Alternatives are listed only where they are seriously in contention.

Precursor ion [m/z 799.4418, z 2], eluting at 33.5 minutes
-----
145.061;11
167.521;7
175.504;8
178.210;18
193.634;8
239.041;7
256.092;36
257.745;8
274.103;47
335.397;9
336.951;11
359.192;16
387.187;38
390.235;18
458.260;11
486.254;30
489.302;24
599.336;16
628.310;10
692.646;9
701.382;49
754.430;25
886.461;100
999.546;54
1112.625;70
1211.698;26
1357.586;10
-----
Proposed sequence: GSEIVLIGQPDVKDK
ID confidence: very high
Modified residues: none
Precursor mass error: -2.0 ppm
Intensity explained: 81%
Bond coverage: 9 of 14
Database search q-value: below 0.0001
Protein: Cytochrome bd ubiquinol oxidase, subunit I (Fjoh_4879, A5FA90)
Organism: Flavobacterium johnsoniae
Measured neutral mass: 1596.869 Da
Stretches of unproven order: G1-S2, G8-Q9, P10-D11, K13-K15
Assignments: b2+ 145.061 | b3-H2O+ 256.092 | b3+ 274.103 | a4+ 359.192 | b4+ 387.187 | y3+ 390.235 | a5+ 458.260 | b5+ 486.254 | y4+ 489.302 | b6+ 599.336 | y6+ 701.382 | y8+ 886.461 | y9+ 999.546 | y10+ 1112.625 | y11+ 1211.698

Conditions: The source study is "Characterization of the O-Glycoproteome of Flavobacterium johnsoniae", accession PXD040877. Source organism: Flavobacterium johnsoniae UW101. Cleavage enzyme: trypsin. Note that the instrument was Orbitrap Fusion Lumos.